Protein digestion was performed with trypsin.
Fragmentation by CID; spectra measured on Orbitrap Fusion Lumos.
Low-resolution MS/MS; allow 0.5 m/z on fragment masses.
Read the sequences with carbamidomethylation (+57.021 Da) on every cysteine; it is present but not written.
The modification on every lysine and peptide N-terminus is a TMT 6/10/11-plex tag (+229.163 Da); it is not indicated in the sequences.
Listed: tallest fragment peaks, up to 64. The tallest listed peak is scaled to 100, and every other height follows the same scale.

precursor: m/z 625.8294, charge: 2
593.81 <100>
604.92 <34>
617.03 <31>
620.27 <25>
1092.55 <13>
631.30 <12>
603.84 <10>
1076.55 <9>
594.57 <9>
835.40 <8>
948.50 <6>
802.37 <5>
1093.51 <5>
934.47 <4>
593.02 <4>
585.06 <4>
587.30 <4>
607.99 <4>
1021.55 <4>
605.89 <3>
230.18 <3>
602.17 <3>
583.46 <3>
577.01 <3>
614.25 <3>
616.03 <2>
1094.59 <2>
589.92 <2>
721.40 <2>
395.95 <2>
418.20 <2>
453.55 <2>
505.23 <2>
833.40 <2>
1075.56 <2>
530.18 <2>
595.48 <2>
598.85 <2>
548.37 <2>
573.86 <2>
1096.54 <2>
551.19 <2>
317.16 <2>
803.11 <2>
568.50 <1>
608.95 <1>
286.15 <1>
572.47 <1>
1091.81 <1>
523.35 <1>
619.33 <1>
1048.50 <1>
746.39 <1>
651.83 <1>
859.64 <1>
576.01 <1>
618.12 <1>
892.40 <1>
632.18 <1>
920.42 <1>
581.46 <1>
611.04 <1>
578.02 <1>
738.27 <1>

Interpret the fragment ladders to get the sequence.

The precursor at m/z 625.8294 with charge 2+ has a neutral mass of 1249.644 Da.

Here is the y series, read from the C-terminus and starting from water plus a proton (19.018):
y 631.30: +612.28 = residues left unassigned
y 833.40: +202.10 = a gap that could be A + M, or D + S, or T + T
y 934.47: +101.07 = T
From the last y ion to the intact peptide (MH+): 316.18 = S with the terminal +229.16

From the N-terminus, the b series, with one proton (1.007) as its origin:
b2 418.20: +417.19 = a gap that could be G + M, or S + T, after taking off the terminal +229.16
b3 505.23: +87.03 = S
b4 620.27: +115.04 = D
b5 721.40: +101.13 = T
b6 835.40: +114.00 = N
b7 948.50: +113.10 = L/I
b8 1076.55: +128.05 = Q
The last b ion falls 156.09 short of MH+ minus water, which corresponds to R

The matched sequence, STSDTNLQR, has a theoretical mass of 1249.647 Da. Caveat: nothing in these steps tells L from I.

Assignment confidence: very high
Annotation: 418.20 (b2); 505.23 (b3); 614.25 (y5-NH3); 617.03 (precursor-H2O^2); 620.27 (b4); 631.30 (y5); 632.18 (y5 iso1); 721.40 (b5); 833.40 (y7); 835.40 (b6); 934.47 (y8); 948.50 (b7); 1076.55 (b8)